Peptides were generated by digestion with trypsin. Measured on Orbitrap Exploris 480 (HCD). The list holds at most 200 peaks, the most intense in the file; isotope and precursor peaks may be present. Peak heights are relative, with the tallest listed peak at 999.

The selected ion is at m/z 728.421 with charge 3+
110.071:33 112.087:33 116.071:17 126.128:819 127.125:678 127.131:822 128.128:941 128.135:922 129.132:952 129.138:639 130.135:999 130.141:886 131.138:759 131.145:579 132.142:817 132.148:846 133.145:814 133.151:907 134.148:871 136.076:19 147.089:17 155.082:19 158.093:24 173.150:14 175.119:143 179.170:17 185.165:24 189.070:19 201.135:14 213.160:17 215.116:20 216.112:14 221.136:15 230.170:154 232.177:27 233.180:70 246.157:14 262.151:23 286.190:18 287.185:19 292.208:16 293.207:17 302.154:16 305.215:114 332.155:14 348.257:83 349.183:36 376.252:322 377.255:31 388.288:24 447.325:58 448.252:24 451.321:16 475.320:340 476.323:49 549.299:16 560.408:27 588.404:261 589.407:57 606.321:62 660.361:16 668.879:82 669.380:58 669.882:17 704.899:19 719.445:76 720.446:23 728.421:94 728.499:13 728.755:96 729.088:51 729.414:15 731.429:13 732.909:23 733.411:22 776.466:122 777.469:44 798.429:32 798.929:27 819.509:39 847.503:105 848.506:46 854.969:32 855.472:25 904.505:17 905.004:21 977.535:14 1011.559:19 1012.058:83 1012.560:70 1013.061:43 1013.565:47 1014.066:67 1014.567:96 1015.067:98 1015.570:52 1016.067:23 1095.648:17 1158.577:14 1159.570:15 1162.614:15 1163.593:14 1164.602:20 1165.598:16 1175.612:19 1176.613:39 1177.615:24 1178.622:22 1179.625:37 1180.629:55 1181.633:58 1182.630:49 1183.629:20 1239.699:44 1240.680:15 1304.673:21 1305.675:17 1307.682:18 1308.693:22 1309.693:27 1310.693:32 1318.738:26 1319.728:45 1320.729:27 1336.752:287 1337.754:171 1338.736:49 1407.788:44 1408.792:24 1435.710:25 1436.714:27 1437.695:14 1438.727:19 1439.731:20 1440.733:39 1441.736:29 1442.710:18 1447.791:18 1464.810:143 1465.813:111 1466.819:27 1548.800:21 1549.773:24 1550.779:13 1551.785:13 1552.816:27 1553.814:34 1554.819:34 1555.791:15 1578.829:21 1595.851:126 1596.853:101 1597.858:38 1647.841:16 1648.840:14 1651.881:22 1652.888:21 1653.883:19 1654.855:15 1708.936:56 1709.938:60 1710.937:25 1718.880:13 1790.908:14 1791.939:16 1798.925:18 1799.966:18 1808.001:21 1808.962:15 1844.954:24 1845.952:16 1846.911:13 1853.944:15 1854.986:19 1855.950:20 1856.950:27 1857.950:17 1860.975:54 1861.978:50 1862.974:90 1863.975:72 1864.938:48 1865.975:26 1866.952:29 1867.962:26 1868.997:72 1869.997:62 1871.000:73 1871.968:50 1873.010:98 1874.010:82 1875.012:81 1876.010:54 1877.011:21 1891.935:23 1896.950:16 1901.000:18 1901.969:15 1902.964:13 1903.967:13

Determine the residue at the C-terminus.
Arginine (R)

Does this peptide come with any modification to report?
Yes, the peptide has a TMTpro tag on the N-terminus and a TMTpro tag on K11.

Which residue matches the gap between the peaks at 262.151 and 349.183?
The gap equals 87.032 and corresponds to serine (S), which has a residue mass of 87.032.

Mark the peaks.
175.119,y1
262.151,y2
349.183,y3
448.252,y4
549.299,y5
606.321,y6
1095.648,y8
1239.699,y10
1336.752,y11
668.879,y11++
1407.788,y12
1464.810,y13
732.909,y13++
1595.851,y14
798.429,y14++
1708.936,y15
854.969,y15++
1808.001,y16
904.505,y16++
376.252,b1
475.320,b2
588.404,b3
719.445,b4
776.466,b5
847.503,b6
158.093,y1-NH3
332.155,y3-NH3
1318.738,y11-H2O
1319.728,y11-NH3
660.361,y11-NH3++
1447.791,y13-NH3
1578.829,y14-NH3
348.257,a1
447.325,a2
560.408,a3
819.509,a6
728.421,precursor+++
155.082,PG internal
185.165,VI-CO internal
189.070,MG internal
213.160,VI internal
302.154,IMG internal
112.087,R-NH3 immonium
305.215,whole tag
126.128,reporter
127.125,reporter
127.131,reporter
128.128,reporter
128.135,reporter
129.132,reporter
129.138,reporter
130.135,reporter
130.141,reporter
131.138,reporter
131.145,reporter
132.142,reporter
132.148,reporter
133.145,reporter
133.151,reporter
134.148,reporter
377.255,b1 iso1
476.323,b2 iso1
589.407,b3 iso1
669.380,y11++ iso1
669.882,y11++ iso2
720.446,b4 iso1
728.755,precursor+++ iso1
729.088,precursor+++ iso2
733.411,y13++ iso1
777.469,b5 iso1
798.929,y14++ iso1
848.506,b6 iso1
855.472,y15++ iso1
905.004,y16++ iso1
1320.729,y11-NH3 iso1
1337.754,y11 iso1
1408.792,y12 iso1
1465.813,y13 iso1
1466.819,y13 iso2
1596.853,y14 iso1
1597.858,y14 iso2
1709.938,y15 iso1
1710.937,y15 iso2

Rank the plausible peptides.
[+304.2071]-AVIMGAPGSGK[+304.2071]GTVSSR
Estimated probability: 0.99

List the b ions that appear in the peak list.
b1, b2, b3, b4, b5 and b6.

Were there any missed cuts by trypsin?
1 in total, after K11.

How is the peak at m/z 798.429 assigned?
The peak at m/z 798.429 is assigned to y14++, which represents the last 14 residues (MGAPGSGKGTVSSR), charge 2+.